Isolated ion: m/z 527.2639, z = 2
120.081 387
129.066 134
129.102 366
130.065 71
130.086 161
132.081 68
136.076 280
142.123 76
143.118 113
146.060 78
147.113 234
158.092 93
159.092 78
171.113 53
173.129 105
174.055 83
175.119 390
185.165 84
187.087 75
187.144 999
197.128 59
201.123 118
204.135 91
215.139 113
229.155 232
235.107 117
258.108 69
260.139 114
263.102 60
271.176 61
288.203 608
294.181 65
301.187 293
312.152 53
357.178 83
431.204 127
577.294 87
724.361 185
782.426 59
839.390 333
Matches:
#1 TIDFSSDLR | firm
Elemental formula: C45H72N12O17 | Theoretical neutral mass: 1052.5138 Da | Intensity explained: 52% | Cleavages seen: 5 of 8 | From protein: Serine/threonine-protein kinase LATS1 (LATS1, O95835) | Protein positions: 1012-1020 | Organism: Homo sapiens | Observed mass: 1052.513 Da
Explained peaks: imm(F) at 120.081, y1-NH3 at 158.092, y1 at 175.119, a2 at 187.144, b2-H2O at 197.128, b2 at 215.139, internal FS at 235.107, internal DF at 263.102, y2-NH3 at 271.176, y2 at 288.203, b3-H2O at 312.152, y5 at 577.294, y6 at 724.361, y7 at 839.390

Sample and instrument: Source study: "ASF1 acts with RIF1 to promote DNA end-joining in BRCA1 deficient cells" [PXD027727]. Taxonomy: Homo sapiens. Digested with trypsin. Acquisition: HCD on Q Exactive HF.